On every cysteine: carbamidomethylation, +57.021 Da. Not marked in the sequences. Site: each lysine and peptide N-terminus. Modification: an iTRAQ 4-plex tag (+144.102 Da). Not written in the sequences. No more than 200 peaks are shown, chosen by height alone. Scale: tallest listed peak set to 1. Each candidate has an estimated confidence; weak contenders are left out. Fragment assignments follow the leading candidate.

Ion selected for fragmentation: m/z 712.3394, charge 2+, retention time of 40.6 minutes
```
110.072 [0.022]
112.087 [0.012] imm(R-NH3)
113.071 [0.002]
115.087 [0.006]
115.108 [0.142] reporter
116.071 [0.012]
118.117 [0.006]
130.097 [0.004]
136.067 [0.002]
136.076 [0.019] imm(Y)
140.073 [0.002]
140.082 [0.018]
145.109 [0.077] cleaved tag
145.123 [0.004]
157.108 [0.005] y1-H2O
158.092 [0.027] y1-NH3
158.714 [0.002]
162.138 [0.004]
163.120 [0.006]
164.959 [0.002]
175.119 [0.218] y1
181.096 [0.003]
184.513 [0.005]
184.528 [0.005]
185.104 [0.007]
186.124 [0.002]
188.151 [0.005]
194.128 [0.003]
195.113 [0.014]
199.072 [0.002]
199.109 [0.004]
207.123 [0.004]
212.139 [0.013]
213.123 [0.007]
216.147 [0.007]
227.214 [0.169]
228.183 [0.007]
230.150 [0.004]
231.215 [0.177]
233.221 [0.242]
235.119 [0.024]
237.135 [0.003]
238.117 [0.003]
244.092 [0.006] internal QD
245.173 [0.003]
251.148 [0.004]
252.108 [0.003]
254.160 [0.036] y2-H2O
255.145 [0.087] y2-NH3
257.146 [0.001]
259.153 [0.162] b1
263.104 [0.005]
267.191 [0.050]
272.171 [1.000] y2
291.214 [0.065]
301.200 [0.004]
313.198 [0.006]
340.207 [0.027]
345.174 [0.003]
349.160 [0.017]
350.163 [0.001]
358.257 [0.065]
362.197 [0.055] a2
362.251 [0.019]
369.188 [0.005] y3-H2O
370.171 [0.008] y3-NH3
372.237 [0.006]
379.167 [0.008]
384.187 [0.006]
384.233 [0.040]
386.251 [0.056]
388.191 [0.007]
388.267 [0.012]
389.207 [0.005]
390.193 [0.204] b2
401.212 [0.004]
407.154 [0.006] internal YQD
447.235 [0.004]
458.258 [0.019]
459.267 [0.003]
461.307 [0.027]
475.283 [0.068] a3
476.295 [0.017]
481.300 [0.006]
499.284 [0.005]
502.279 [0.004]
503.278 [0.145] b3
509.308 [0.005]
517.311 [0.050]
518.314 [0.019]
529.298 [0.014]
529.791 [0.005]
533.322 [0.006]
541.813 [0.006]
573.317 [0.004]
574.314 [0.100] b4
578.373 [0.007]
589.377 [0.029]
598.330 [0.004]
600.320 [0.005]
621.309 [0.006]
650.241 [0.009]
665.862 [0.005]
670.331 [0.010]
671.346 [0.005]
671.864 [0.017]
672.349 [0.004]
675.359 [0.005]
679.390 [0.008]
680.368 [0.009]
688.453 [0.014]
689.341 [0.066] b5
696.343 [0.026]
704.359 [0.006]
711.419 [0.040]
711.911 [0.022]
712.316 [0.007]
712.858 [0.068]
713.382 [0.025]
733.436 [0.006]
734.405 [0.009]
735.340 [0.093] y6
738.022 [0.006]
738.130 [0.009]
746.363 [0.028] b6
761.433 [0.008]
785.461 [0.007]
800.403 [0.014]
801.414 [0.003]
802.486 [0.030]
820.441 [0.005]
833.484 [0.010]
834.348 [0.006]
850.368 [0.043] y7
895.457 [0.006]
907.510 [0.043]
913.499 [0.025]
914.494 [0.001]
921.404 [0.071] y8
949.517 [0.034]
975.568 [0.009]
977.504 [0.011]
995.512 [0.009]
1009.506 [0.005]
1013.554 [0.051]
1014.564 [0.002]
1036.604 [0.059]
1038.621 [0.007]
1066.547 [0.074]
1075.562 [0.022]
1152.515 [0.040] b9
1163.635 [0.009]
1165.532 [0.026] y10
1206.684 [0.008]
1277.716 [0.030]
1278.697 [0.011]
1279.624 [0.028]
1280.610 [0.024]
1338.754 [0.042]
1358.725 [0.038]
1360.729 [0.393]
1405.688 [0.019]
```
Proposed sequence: NMIAN[+0.9840]GYQDPR 99%
Bond coverage: 8 of 10
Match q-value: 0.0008
Species: Neisseria gonorrhoeae

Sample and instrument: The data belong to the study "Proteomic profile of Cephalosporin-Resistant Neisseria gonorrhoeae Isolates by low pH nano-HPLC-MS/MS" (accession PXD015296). The sample under study is from Neisseria gonorrhoeae. Recorded for this sample: material: cells; medium: GC agar; time: 20 h growth; extract: whole-cell lysate, tryptic peptides; itraq channels: reference strain ATCC 49226 (114) and three cephalosporin-resistant clinical isolates (115, 116, 117). Proteins were cut into peptides with trypsin. Mass spectrometer used: Q Exactive.